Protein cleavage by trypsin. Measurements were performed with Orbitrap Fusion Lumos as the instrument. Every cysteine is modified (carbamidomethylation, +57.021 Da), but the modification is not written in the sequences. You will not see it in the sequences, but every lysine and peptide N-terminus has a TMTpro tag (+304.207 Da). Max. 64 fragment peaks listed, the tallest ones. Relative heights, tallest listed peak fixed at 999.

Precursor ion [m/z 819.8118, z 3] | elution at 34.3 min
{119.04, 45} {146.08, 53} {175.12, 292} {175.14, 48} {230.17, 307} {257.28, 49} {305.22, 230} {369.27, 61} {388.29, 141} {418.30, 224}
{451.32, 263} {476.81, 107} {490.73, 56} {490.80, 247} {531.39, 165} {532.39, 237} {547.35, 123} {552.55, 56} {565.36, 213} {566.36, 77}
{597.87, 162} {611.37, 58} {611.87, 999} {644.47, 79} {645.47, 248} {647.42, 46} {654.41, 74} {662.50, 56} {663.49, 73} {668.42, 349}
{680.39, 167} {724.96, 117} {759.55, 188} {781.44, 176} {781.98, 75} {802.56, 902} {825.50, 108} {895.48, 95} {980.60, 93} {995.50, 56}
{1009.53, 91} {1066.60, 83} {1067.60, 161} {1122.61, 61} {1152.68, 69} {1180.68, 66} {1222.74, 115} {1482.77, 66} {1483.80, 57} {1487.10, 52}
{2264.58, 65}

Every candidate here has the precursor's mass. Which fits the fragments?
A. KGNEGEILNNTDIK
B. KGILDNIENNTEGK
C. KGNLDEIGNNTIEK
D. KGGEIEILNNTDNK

KGGEIEILNNTDNK, listed as D. Tally of matched b and y ions: 2 for A, 2 for B, 2 for C and 16 for D.

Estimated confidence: 0.99
Fragment annotation: [(611.87, "b6^2"), (668.42, "b7^2"), (451.32, "y1"), (490.80, "b4^2"), (305.22, "cleaved tag"), (565.36, "y2"), (781.44, "y4"), (680.39, "y3"), (547.35, "b5^2"), (724.96, "b8^2"), (1222.74, "b6"), (895.48, "y5"), (980.60, "b4"), (1009.53, "y6"), (781.98, "b9^2"), (1122.61, "y7"), (369.27, "b1^2")]